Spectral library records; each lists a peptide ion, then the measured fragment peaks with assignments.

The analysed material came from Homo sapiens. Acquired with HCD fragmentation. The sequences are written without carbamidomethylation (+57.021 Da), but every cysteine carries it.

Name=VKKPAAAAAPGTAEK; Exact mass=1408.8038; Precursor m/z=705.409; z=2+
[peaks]
102.055: 13 "imm(E)"; 110.071: 77
129.102: 999 "y1-H2O"; 147.112: 12 "y1"
169.098: 13; 183.149: 13
185.128: 57; 201.086: 18
215.139: 57; 225.098: 35
228.170: 121 "b2"; 240.134: 37 "PAA internal"
243.133: 91; 257.198: 61
258.144: 12 "y2-H2O"; 311.172: 11 "PAAA internal"
314.170: 91; 322.187: 10
338.254: 16 "b3-H2O"; 347.194: 11 "y3"
356.265: 35 "b3"; 382.207: 18 "PAAAA internal"
405.223: 18; 453.244: 19 "PAAAAA internal"
602.312: 182 "y6"; 671.277: 12
673.352: 33 "y7"; 708.329: 12
744.395: 42 "y8"; 772.330: 41
815.420: 15 "y9"; 845.389: 11
886.462: 14 "y10"; 887.448: 11
932.412: 39; 957.486: 10 "y11"
996.414: 39; 1054.551: 230 "y12"
1066.516: 12; 1182.649: 11 "y13"
END
Probability: 99%